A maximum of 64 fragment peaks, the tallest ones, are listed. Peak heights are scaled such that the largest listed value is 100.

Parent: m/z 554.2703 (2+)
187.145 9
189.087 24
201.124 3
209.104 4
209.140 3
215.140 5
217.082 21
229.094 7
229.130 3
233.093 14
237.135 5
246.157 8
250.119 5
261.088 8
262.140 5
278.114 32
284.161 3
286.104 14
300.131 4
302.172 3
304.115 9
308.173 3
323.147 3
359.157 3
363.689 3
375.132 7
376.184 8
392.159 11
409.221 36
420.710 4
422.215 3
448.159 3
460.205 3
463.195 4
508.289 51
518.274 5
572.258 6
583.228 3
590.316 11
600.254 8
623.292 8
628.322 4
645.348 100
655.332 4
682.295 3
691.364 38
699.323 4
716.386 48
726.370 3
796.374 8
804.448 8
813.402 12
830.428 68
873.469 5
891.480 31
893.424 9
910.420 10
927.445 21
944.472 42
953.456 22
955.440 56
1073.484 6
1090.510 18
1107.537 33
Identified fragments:
- y2 +AR, 246.157
- y3 +Y, 409.221
- y4 +V, 508.289
- y5 +H, 645.348
- y6 +A, 716.386
- y7 +N, 830.428
- y8 +N, 944.472
- b2 +YN, 278.114
- b3 +N, 392.159
- b4 +A, 463.195
- b5 +H, 600.254
- b6 +V, 699.323
- y2-NH3, 229.130
- y5-NH3, 628.322
- y7-NH3, 813.402
- y8-NH3, 927.445
- b2-NH3, 261.088
- b3-NH3, 375.132
- b5-NH3, 583.228
- b6-NH3, 682.295
- a2, 250.119
- a5, 572.258
- p, 1107.537
- int AH, 209.104
- int HV-CO, 209.140
- int NN, 229.094
- int HV, 237.135
- int NNA, 300.131
- int AHV, 308.173
- int NAH, 323.147
- int NAHV, 422.215
Candidate: YNNAHVYAR
Match confidence: very high
Intensity explained: 59%; Bond coverage: 7 of 8; Protein's organism: Saccharomyces cerevisiae; Observed mass: 1106.526 Da; Termini: one end was not made by the enzyme; Residues the ladder does not order: A8-R9

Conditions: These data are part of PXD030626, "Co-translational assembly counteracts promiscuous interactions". Taxonomy: Saccharomyces cerevisiae. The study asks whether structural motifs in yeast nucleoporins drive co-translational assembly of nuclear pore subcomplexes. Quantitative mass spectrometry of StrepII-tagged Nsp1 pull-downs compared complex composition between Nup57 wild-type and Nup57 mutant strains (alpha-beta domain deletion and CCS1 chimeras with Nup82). Recorded for this sample: material: affinity pull-down eluate. Proteolysis: trypsin. Measured on Orbitrap Fusion Lumos. Fragments with a clear isotope pattern were recalculated as singly charged ions.